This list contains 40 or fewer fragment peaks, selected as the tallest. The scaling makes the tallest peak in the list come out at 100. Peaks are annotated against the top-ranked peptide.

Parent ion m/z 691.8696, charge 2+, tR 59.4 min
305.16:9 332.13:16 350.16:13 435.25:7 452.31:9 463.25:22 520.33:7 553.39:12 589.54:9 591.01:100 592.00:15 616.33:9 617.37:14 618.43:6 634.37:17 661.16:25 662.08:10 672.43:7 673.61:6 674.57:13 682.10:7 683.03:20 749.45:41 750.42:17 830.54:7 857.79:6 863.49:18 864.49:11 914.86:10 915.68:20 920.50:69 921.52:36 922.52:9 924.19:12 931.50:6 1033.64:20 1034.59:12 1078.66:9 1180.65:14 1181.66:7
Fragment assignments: y11++ 591.01, y9+ 920.50, y7+ 749.45, y9+ iso1 921.52, b4+ 463.25, precursor-H2O++ 683.03, y10+ 1033.64, y8+ 863.49, b6+ 634.37, y7+ iso1 750.42, b3-H2O+ 332.13, y11+ 1180.65, b6-NH3+ 617.37, b3+ 350.16, y5+ 553.39, y10+ iso1 1034.59, y8+ iso1 864.49, y4+ 452.31, b6-H2O+ 616.33, y3+ 305.16, b10+ 1078.66, b8+ 830.54, y11+ iso1 1181.66, b5+ 520.33, b9+ 931.50, b6-NH3+ iso1 618.43
Peptide candidates:
#1 TTFLGNPVTFTGK (prob. 99%)
Formula: C64H99N15O19
Error: +0.3 ppm
Bond coverage: 8 of 12
Neutral mass: 1381.725 Da
Residues the ladder does not order: P7-V8, T11-K13

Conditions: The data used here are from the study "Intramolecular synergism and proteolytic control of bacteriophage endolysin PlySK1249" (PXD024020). Organisms in this study: Streptococcus agalactiae FSL S3-026 and Streptococcus dysgalactiae subsp. equisimilis SK1249. The proteins underwent trypsin digestion. Fragment masses are of low resolution, good to about 0.5 m/z.